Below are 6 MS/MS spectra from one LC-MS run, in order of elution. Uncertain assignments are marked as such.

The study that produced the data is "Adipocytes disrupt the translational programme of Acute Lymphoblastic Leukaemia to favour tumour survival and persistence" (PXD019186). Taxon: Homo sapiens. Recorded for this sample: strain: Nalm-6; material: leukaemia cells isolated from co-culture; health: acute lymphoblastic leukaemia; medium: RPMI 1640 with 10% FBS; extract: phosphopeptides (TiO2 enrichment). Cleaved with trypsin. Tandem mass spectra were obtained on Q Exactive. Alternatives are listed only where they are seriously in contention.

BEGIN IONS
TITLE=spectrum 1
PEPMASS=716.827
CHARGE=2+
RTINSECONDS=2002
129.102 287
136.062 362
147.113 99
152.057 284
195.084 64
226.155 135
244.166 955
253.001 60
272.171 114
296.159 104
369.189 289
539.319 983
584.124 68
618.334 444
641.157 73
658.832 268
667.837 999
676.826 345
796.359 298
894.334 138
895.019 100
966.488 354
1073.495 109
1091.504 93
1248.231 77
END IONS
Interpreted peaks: {"147.113": "y1 +K", "244.166": "y2 +P", "539.319": "y5 +PPT", "966.488": "y9", "894.334": "b8", "129.102": "y1-H2O", "226.155": "y2-H2O", "369.189": "b4-H3PO4", "796.359": "b8-H3PO4", "1091.504": "b11-H3PO4", "272.171": "a3", "667.837": "p-H3PO4 2+", "296.159": "int(PPT)"}
Shortlist:
#1 KGNS[+79.9663]PNSEPPTPK	90%
Protein: Protein PRRC2A (PRRC2A, P48634); Protein positions: 377-389

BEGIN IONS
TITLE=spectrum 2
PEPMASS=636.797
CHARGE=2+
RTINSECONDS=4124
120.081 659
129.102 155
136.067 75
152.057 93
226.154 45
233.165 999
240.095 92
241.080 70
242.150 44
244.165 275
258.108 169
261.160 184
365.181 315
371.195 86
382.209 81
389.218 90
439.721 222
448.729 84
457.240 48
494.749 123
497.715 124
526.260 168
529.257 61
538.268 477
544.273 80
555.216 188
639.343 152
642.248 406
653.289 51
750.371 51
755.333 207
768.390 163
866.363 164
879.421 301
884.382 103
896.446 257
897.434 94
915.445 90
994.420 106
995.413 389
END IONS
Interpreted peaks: {"244.165": "y2 +PK", "555.216": "y5 +GSS[+79.9663]", "642.248": "y6 +S", "755.333": "y7 +L", "884.382": "y8 +E", "261.160": "b2 +FI", "389.218": "b3 +Q", "129.102": "y1-H2O", "226.154": "y2-H2O", "457.240": "y5-H3PO4", "544.273": "y6-H3PO4", "866.363": "y8-H2O", "994.420": "y9-H2O", "995.413": "y9-NH3", "497.715": "y9-H2O 2+", "233.165": "a2", "240.095": "int(QE-H2O)", "242.150": "int(IQ)", "258.108": "int(QE)", "371.195": "int(IQE)", "120.081": "imm F"}
Shortlist:
#1 FIQELSGSS[+79.9663]PK	85%
#2 FIQELSGS[+79.9663]SPK	10%
The fragments leave the site open.
Protein: Transcription factor AP-4 (TFAP4, Q01664); Protein positions: 116-126

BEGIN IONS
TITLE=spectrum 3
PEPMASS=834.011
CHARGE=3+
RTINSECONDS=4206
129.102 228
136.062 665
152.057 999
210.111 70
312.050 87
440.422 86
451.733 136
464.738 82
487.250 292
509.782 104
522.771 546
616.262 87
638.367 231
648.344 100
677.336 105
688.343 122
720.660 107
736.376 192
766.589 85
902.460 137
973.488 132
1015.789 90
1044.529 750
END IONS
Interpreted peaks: no assignments
Shortlist: not identified

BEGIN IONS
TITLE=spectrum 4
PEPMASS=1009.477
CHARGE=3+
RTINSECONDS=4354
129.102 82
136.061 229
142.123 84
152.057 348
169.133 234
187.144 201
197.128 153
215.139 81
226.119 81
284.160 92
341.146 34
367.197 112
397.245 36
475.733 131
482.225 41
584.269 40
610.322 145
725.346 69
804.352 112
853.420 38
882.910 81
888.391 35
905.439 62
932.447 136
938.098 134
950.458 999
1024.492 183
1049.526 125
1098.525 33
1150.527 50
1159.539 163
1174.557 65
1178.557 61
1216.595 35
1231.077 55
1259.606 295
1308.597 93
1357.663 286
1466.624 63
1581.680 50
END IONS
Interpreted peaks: {"367.197": "y3 +GYK", "482.225": "y4 +D", "610.322": "y5 +K", "725.346": "y6 +D", "950.458": "y8 +PQ", "475.733": "y8 2+", "1049.526": "y9 +V", "1581.680": "y13", "1024.492": "y18 2+", "1308.597": "y23 2+", "938.098": "y25 3+ +PV", "215.139": "b2 +LT", "129.102": "y1-H2O", "932.447": "y8-H2O", "1159.539": "y21-H3PO4 2+", "1259.606": "y23-H3PO4 2+", "197.128": "b2-H2O", "187.144": "a2", "226.119": "int(PQ)", "284.160": "int(PVS)", "341.146": "int(PQD)", "397.245": "int(PVSL)", "584.269": "int(PQDKD)"}
Shortlist:
#1 LTPVSLSNS[+79.9663]PIKGADC[+57.0215]QEVPQDKDGYK	70%
#2 LTPVSLS[+79.9663]NSPIKGADC[+57.0215]QEVPQDKDGYK	25%
The fragments leave the site open.
Protein: Transcriptional regulator ATRX (ATRX, P46100); Protein positions: 590-616

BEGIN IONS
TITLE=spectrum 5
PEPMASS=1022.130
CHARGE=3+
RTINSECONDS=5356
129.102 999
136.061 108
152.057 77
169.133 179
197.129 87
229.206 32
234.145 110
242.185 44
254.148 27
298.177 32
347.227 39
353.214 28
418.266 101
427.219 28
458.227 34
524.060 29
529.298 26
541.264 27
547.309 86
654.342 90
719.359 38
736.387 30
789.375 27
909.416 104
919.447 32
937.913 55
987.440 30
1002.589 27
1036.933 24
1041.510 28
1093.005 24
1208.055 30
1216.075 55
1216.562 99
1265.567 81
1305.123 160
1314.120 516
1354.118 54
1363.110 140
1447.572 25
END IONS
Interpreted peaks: {"234.145": "y2 +SK", "347.227": "y3 +L", "418.266": "y4 +A", "547.309": "y5 +E", "719.359": "y7 +GD", "242.185": "b2 +IK", "129.102": "y1-H2O", "529.298": "y5-H2O", "1363.110": "y25-H3PO4 2+"}
Shortlist:
#1 IKPVTENLVLSSHTGFC[+57.0215]QS[+79.9663]S[+79.9663]GDEALSK	25%
#2 IKPVTENLVLSS[+79.9663]HTGFC[+57.0215]QS[+79.9663]SGDEALSK	10%
#3 IKPVT[+79.9663]ENLVLSSHTGFC[+57.0215]QS[+79.9663]SGDEALSK	5%
#4 IKPVTENLVLSS[+79.9663]HTGFC[+57.0215]QSS[+79.9663]GDEALSK	5%
#5 anything else	55%
The fragments leave the site open.

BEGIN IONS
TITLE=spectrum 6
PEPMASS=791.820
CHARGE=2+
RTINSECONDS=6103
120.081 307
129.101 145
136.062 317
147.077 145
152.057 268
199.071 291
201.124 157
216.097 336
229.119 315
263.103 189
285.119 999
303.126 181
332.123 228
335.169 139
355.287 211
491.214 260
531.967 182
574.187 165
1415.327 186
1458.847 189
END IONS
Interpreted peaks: {"147.077": "y1 +Q", "229.119": "b2 +ID", "491.214": "b4 +FD", "216.097": "y2-H3PO4", "303.126": "y3-H3PO4", "201.124": "a2", "120.081": "imm F"}
Shortlist:
#1 IDFDSVSSIM[+15.9949]ASS[+79.9663]Q	45%
#2 IDFDSVSSIM[+15.9949]AS[+79.9663]SQ	15%
#3 IDFDSVSS[+79.9663]IM[+15.9949]ASSQ	10%
#4 IDFDSVS[+79.9663]SIM[+15.9949]ASSQ	10%
#5 anything else	20%
The fragments leave the site open.